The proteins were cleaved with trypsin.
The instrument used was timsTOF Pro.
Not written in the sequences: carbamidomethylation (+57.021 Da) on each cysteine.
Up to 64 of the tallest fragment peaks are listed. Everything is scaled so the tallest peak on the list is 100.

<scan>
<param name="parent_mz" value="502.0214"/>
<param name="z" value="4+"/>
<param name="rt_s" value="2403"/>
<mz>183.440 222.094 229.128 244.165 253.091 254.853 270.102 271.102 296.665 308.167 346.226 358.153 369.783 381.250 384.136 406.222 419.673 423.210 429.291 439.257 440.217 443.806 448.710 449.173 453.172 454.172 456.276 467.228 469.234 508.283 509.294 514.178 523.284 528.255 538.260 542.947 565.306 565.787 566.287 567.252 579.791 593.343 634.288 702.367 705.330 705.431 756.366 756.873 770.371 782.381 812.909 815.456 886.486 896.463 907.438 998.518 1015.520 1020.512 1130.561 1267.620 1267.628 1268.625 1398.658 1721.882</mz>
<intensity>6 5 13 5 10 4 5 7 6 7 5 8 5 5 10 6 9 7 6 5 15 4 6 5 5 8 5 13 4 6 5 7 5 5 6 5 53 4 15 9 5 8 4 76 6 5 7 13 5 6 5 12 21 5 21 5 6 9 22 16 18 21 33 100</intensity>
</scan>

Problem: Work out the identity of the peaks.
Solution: 508.283: y4 | 565.306: y5 +G | 702.367: y6 +H | 815.456: y7 +L | 886.486: y8 +A | 1015.520: y9 +E | 1130.561: y10 +D | 565.787: y10(2+) | 1267.620: y11 +H | 423.210: y11(3+) | 1398.658: y12 +M | 756.366: y13(2+) +L | 812.909: y14(2+) +L | 1721.882: y15 +P | 381.250: b4 | 229.128: y2-17 | 998.518: y9-17 | 253.091: internal HD | 358.153: internal HGY | 384.136: internal MHD | 453.172: internal HDEA | 756.873: y13(2+) isotope | 1268.625: y11 isotope

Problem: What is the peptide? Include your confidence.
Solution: LGIPLLMHDEALHGYVAR (confidence 99%)

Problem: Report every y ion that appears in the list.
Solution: y4, y5, y6, y7, y8, y9, y10, y11, y12, y13, y14 and y15.

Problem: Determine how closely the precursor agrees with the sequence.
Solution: Error in ppm: -2.5 (calculated m/z 502.0227).